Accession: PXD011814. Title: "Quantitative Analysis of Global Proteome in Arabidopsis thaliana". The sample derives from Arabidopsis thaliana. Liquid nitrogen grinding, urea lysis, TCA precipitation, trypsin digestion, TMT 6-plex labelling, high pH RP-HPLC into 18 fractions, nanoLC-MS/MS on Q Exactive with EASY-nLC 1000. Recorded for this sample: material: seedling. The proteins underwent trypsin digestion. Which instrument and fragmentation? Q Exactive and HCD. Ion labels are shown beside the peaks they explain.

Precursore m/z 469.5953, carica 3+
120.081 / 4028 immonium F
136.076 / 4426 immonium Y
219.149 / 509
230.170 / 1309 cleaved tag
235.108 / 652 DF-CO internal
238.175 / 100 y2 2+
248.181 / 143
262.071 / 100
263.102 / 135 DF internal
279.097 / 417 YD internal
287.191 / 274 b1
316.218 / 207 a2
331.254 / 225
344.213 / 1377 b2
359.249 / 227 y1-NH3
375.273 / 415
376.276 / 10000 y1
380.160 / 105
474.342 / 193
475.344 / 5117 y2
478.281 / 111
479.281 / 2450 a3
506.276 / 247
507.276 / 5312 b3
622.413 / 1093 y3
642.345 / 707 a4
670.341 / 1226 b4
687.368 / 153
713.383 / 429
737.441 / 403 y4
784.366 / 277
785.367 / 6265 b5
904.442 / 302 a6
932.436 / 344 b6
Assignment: [TMT6plex]-GGYYDFVK[TMT6plex]
Est. probability: 99%
Modifications: a TMT 6/10/11-plex tag on the N-terminus and a TMT 6/10/11-plex tag on K8
Calculated monoisotopic mass: 1405.7647 Da
Precursor mass error: -0.5 ppm
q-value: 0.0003
Precursor neutral mass: 1405.764 Da
Residues whose order the peaks leave open: none